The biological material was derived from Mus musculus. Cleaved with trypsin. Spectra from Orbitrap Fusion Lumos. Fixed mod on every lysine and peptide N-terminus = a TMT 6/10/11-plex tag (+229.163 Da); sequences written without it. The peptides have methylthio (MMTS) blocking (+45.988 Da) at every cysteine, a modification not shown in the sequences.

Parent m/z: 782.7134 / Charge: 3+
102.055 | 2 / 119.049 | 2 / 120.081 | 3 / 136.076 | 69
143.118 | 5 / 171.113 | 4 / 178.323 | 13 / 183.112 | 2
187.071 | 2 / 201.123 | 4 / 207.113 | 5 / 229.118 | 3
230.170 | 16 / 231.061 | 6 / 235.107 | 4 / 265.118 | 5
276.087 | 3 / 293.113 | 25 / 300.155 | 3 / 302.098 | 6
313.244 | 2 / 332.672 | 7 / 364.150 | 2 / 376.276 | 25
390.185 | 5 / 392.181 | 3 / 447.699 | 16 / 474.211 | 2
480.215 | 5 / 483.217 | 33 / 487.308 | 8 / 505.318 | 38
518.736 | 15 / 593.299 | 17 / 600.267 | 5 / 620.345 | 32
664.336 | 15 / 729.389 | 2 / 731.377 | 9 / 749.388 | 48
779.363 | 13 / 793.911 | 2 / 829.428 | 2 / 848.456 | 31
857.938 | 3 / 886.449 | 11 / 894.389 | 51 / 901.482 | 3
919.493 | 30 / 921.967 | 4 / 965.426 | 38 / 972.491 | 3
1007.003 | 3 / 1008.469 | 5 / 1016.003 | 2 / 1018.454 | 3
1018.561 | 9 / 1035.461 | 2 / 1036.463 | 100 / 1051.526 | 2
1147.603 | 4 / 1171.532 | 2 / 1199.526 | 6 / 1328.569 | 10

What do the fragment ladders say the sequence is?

Given a precursor m/z of 782.7134 and a charge of 3+, the neutral mass equals 2345.118 Da.

y ions: C-terminus first, starting mass water plus a proton (19.018):
y1 376.276: +357.258 = K(+229.16)
y2 505.318: +129.042 = E
y3 620.345: +115.027 = D
y4 749.388: +129.043 = a gap consistent with E
y5 848.456: +99.068 = V
y6 919.493: +71.037 = A
y7 1018.561: +99.068 = V
y8 1147.603: +129.042 = E
From: last y ion; to: whole peptide (MH+); difference: 1198.52 = unidentified residues

Reading from the N-terminal end, the b series starts at a proton (1.007):
b2 480.215: +479.208 = a gap consistent with C(+45.99) + T, after taking off the terminal +229.16
b3 593.299: +113.084 = L/I
b4 664.336: +71.037 = A
b5 779.363: +115.027 = D
b6 894.389: +115.026 = D
b7 965.426: +71.037 = A
b8 1036.463: +71.037 = A
b9 1199.526: +163.063 = Y
b10 1328.569: +129.043 = E

Reading, N- to C-terminus: {479.208}LADDAAYEVAV{129.043}DEK (unresolved stretches are given as masses). L stands for leucine or isoleucine, which have the same mass.

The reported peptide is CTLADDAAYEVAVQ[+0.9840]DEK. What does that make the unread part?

- [+229.1629]-C[+45.9877]T: calculated 479.208, observed 479.208
- Q[+0.9840]: calculated 129.043, observed 129.043
Whole peptide: calculated 2345.117 Da, measured 2345.118.

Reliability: 99%
Fragment ions: 102.055 [imm E], 136.076 [imm Y], 143.118 [int. VA-CO], 171.113 [int. VA], 187.071 [int. AD], 201.123 [int. EV-CO], 207.113 [int. AY-CO], 229.118 [int. EV], 230.170 [tag ion], 231.061 [int. DD], 235.107 [int. AY], 265.118 [int. YE-CO], 293.113 [int. YE], 300.155 [int. LAD], 302.098 [int. ADD], 364.150 [int. AYE], 376.276 [y1], 392.181 [int. YEV], 480.215 [b2], 487.308 [y2-H2O], 505.318 [y2], 593.299 [b3], 620.345 [y3], 664.336 [b4], 731.377 [y4-H2O], 749.388 [y4], 779.363 [b5], 848.456 [y5], 894.389 [b6], 901.482 [y6-H2O], 919.493 [y6], 965.426 [b7], 1008.469 [a8], 1018.454 [b8-H2O], 1018.561 [y7], 1036.463 [b8], 1147.603 [y8], 1171.532 [a9], 1199.526 [b9], 1328.569 [b10]